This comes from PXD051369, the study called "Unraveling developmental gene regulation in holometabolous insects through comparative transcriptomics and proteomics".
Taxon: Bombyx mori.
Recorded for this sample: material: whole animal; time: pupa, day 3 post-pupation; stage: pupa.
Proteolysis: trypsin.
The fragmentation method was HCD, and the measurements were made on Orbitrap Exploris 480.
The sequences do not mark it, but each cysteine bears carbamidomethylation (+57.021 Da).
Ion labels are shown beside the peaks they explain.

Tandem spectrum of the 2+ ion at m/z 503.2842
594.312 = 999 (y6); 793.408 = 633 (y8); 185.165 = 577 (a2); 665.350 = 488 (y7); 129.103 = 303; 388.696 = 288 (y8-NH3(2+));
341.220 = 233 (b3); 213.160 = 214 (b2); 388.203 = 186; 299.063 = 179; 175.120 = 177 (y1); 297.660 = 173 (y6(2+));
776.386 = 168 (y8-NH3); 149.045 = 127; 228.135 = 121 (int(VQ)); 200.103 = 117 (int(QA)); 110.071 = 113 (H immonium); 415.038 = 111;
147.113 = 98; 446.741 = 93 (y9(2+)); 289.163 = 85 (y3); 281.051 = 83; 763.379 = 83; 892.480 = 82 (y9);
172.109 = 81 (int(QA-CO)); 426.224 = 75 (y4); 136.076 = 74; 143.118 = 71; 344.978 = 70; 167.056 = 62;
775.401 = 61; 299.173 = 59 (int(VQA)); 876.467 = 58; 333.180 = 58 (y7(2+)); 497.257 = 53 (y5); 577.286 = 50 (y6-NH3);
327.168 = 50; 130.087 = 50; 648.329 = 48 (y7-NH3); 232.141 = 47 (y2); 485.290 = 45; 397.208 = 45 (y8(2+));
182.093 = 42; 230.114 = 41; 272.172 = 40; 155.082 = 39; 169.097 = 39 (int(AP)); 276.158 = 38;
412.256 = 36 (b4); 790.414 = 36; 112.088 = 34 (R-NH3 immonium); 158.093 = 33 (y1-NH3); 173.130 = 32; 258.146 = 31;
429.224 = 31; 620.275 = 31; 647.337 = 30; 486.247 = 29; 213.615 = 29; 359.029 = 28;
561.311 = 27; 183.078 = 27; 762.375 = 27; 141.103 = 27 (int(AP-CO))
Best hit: IVQAPAHGGR
How sure: almost certain, 99%
Modified residues: none
Formula: C43H72N16O12
Intensity explained: 70%
Cleavages seen: 9 of 9
Protein match: SMB domain-containing protein (A0A8R1WLT0)
Position in protein: 106-115
Protein's organism: Bombyx mori
Order taken from the database: none